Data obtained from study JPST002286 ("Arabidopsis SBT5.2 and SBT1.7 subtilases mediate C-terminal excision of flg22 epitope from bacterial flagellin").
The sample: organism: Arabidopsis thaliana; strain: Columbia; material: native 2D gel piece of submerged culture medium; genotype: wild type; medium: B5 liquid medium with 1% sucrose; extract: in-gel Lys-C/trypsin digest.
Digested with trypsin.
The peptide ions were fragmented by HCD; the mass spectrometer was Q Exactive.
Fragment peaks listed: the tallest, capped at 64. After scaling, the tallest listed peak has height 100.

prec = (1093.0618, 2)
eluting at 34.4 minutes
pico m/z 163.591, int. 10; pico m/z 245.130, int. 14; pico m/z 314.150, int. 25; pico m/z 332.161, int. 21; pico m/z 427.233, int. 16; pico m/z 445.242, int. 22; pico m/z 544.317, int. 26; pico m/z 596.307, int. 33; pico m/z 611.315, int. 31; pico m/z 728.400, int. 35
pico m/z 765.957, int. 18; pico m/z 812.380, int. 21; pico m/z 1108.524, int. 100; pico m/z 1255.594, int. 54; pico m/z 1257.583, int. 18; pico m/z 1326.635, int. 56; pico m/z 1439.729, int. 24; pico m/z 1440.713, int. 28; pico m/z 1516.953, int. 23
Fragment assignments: [(596.307, "y6+"), (812.380, "y8+"), (1108.524, "y12+"), (1255.594, "y13+"), (1326.635, "y14+"), (1439.729, "y15+"), (728.400, "b7-H2O+"), (245.130, "internal PF"), (314.150, "internal PFS-H2O"), (332.161, "internal PFS"), (544.317, "internal PFSLV")]
Potential peptides:
- TTPFSLVIAFPAGASEGYATGK [90%]
Modified residues: none
Chemical formula: C101H153N23O31
Calculated mass: 2184.1103 Da
Precursor error: -0.6 ppm
Explained intensity: 71%
Cleavages seen: 6 of 21
Order not fixed by the main ion series: T1-V7, P11-A14, S15-E16, G17-K22